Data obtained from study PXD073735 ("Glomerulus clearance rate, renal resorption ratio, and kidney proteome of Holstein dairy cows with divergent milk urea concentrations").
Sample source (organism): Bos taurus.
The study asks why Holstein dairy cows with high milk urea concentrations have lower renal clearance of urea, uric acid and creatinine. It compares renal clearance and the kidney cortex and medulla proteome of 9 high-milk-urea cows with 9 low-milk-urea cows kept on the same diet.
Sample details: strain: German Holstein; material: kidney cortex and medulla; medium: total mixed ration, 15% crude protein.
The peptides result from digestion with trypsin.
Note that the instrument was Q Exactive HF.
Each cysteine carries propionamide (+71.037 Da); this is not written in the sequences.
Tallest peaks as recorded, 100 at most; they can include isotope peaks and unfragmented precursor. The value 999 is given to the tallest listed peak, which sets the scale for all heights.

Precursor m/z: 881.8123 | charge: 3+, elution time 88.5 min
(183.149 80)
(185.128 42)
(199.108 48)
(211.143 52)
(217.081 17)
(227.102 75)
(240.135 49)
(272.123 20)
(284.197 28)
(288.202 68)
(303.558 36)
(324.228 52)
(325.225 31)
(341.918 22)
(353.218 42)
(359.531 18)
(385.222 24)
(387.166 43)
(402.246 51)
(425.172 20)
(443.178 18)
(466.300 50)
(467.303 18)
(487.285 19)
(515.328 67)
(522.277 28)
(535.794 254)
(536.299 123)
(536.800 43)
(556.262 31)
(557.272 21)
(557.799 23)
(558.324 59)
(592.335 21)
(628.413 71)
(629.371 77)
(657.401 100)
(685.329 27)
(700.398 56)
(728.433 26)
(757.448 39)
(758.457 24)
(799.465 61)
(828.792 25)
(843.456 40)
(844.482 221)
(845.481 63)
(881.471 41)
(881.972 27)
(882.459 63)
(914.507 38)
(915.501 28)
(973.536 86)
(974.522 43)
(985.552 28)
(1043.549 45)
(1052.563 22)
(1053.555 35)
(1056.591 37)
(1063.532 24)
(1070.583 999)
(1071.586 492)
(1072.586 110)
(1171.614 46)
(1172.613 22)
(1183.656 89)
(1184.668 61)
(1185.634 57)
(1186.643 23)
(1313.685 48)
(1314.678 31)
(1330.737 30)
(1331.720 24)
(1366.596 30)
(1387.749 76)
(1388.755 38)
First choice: AAPILYAVWAEAGFLPESELLNLR
Match probability: 0.99
Could also be: none in contention
Matched intensity: 82% | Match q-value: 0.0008 | Protein match: Transketolase (TKT, Q6B855) | Protein positions: 78-101 | Organism: Bos taurus | Neutral mass: 2642.415 Da
Matched peaks: PI-28 internal 183.149, PE-28 internal 199.108, PI internal 211.143, ES internal 217.081, PE internal 227.102, b3 240.135, AEA internal 272.123, y2 288.202, PIL internal 324.228, a4 325.225, b4 353.218, y3-17 385.222, WAE internal 387.166, y3 402.246, PESE internal 443.178, b5 466.300, b5+i 467.303, y4 515.328, y9^2 535.794, y9^2+i 536.299, y9^2+2i 536.800, PESEL internal 556.262, PILYA internal 558.324, y10^2 592.335, y5 628.413, b6 629.371, b7 700.398, y6 757.448, y6+i 758.457, b8 799.465, y7 844.482, y7+i 845.481, y8 973.536, b9 985.552, y9-18 1052.563, y9-17 1053.555, b10 1056.591, y9 1070.583, y9+i 1071.586, y9+2i 1072.586, y10 1183.656, y10+i 1184.668, b11 1185.634, b11+i 1186.643, b13 1313.685, b13+i 1314.678, y11 1330.737, y12 1387.749, y12+i 1388.755